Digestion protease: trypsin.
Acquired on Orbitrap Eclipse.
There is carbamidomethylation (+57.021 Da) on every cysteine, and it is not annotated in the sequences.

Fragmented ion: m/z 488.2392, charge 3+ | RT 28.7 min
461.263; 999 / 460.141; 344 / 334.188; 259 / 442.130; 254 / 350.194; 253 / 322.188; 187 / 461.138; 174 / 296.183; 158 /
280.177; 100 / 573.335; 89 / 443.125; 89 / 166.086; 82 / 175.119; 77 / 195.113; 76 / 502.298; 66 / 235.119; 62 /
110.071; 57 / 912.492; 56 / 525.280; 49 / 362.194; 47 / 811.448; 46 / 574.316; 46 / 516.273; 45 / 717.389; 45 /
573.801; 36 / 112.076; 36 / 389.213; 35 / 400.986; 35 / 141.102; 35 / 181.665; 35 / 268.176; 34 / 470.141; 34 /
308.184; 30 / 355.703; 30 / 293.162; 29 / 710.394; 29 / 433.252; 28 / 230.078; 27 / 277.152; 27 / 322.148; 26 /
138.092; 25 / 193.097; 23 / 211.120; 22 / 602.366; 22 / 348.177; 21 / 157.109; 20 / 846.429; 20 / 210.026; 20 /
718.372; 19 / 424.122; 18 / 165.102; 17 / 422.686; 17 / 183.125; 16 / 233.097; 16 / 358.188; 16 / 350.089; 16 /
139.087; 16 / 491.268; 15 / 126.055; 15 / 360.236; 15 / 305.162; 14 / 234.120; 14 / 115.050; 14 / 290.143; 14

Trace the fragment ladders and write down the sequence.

With a charge of 3+, the precursor at m/z 488.2392 amounts to 1461.696 Da as a neutral molecule.

y series (read from the C-terminus; start 19.018, water plus a proton):
y1 175.119: +156.101 = R
y2 290.143: +115.024 = D
y3 389.213: +99.070 = V
y4 502.298: +113.085 = L/I
y5 573.335: +71.037 = A
y6 710.394: +137.059 = H
y7 811.448: +101.054 = T
y8 912.492: +101.044 = T
Step from the final y ion to the whole peptide (MH+): 550.21 = a stretch of undetermined residues

b ions: N-terminus first, starting mass one proton (1.007):
b(n) 115.050: +114.043 = possibly N, or G + G
b(n) 230.078: +115.028 = D

Joining the ladders at b 230.078 and y 912.492: 321.14 = a stretch of undetermined residues

Sequence with mass gaps: <gap 114.043>D<gap 321.14>TTHALVDR. Leu and Ile weigh the same, so both are written L.

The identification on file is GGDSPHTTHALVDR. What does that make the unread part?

114.043 = GG (calculated 114.043)
321.14 = SPH (calculated 321.144)
Its calculated mass is 1461.696 Da, and the precursor gives 1461.696.

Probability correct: 0.99
Labelled peaks: y5 (573.335); y1 (175.119); y3²⁺ (195.113); y4 (502.298); imm. H (110.071); y8 (912.492); y9²⁺ (525.280); y7 (811.448); y9-H2O²⁺ (516.273); y10²⁺ (573.801); y3 (389.213); y6²⁺ (355.703); y6 (710.394); b3 (230.078); y1-H2O (157.109); b2 (115.050); y2 (290.143)